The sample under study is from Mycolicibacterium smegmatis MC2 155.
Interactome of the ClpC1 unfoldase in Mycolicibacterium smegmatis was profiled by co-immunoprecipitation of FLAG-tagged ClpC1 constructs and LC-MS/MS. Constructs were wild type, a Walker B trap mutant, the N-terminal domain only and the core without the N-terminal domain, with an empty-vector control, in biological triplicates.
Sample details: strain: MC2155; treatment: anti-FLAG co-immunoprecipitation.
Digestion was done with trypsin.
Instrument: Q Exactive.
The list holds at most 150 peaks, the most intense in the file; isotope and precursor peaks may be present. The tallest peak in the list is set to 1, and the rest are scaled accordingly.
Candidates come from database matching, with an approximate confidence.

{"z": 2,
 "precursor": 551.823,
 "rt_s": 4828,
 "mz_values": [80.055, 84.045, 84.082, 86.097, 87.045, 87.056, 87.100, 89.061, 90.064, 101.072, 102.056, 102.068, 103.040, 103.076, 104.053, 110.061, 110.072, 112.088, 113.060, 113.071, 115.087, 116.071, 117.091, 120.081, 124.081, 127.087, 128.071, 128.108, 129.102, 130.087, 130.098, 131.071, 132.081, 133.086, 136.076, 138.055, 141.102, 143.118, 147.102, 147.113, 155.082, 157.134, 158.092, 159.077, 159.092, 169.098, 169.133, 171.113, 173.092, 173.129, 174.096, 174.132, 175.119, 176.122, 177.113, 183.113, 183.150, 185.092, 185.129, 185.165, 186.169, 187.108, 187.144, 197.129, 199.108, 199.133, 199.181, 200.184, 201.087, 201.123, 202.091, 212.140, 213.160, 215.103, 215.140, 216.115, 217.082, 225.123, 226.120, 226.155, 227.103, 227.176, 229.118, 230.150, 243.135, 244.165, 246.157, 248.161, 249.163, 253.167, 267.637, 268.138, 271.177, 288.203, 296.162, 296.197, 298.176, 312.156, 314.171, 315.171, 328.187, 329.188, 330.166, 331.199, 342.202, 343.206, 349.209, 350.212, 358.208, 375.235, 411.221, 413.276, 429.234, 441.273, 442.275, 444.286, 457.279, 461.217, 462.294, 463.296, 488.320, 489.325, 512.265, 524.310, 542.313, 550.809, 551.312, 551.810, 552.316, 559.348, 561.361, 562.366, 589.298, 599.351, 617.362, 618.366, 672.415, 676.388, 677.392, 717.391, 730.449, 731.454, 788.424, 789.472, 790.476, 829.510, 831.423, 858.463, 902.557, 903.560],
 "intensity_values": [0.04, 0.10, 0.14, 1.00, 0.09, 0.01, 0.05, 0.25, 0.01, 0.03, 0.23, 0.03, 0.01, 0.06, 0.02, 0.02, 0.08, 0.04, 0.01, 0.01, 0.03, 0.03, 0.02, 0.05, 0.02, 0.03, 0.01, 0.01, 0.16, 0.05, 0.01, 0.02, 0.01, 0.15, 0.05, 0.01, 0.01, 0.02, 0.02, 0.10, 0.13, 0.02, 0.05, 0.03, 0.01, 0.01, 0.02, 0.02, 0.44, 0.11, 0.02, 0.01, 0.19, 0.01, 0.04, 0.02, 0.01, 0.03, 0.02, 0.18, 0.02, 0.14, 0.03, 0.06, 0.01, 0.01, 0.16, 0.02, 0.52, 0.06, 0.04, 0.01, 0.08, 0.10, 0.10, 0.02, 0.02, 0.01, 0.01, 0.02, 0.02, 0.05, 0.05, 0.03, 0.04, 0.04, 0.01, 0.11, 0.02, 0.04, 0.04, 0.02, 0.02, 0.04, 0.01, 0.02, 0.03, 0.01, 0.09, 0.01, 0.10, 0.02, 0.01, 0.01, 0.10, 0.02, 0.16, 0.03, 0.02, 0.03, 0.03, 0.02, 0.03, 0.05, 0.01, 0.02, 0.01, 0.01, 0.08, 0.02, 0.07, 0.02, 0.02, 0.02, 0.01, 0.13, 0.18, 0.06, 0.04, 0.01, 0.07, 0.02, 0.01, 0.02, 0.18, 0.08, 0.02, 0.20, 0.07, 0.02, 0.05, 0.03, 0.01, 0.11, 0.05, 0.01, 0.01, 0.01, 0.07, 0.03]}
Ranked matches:
- AELIDVLTTK (near certain, 99%)
PTMs: none | Elemental formula: C49H87N11O17 | Backbone bonds with an ion: 8 of 9 | Protein match: DNA-binding protein HupB (hup, Q9ZHC5) | Observed mass: 1101.631 Da
Fragment assignments:
84.05,E-H2O immonium
84.08,K-NH3 immonium
86.10,L/I immonium
87.10,L/I immonium 13C
102.06,E immonium
129.10,y1-H2O
130.09,y1-NH3
147.11,y1
173.09,a2
174.10,a2 13C
201.09,b2
202.09,b2 13C
230.15,y2-H2O
248.16,y2
249.16,y2 13C
296.16,b3-H2O
314.17,b3
328.19,IDV internal
329.19,IDV internal 13C
331.20,y3-H2O
342.20,LID internal
343.21,LID internal 13C
349.21,y3
350.21,y3 13C
429.23,DVLT internal
441.27,LIDV internal
442.28,LIDV internal 13C
444.29,y4-H2O
462.29,y4
463.30,y4 13C
561.36,y5
562.37,y5 13C
676.39,y6
677.39,y6 13C
789.47,y7
790.48,y7 13C
902.56,y8
903.56,y8 13C